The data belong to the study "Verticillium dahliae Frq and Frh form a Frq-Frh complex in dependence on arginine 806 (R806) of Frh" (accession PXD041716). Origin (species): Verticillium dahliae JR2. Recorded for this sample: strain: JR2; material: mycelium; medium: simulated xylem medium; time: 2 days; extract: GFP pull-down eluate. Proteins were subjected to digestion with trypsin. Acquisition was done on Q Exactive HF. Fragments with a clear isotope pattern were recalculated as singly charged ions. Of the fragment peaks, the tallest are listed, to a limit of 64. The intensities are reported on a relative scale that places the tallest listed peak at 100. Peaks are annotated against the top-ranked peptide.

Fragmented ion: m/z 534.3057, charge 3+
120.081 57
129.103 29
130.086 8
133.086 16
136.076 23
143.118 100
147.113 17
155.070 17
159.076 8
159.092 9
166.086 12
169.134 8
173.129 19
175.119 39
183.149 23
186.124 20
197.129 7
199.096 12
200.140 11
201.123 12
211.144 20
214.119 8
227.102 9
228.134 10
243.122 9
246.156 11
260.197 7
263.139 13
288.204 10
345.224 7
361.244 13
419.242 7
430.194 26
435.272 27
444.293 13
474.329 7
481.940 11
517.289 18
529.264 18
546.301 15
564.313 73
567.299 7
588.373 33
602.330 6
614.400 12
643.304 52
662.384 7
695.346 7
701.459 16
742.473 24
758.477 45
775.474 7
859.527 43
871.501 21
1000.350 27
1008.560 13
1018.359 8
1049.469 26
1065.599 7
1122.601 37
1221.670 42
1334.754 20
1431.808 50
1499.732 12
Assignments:
mz,ion
129.103,y1-H2O
130.086,y1-NH3
147.113,y1
186.124,a2
214.119,b2
260.197,y2
361.244,y3
430.194,internal KDDA
474.329,y4
588.373,y5
643.304,b6
701.459,y6
758.477,y7
859.527,y8
Hits: {"NVKDDAVTGINLTLK": "probable, 90%"}
Modifications: none
Matched intensity: 25%
Cleavages seen: 10 of 14
Taxon: Verticillium dahliae
Cleavage: one end was not made by the enzyme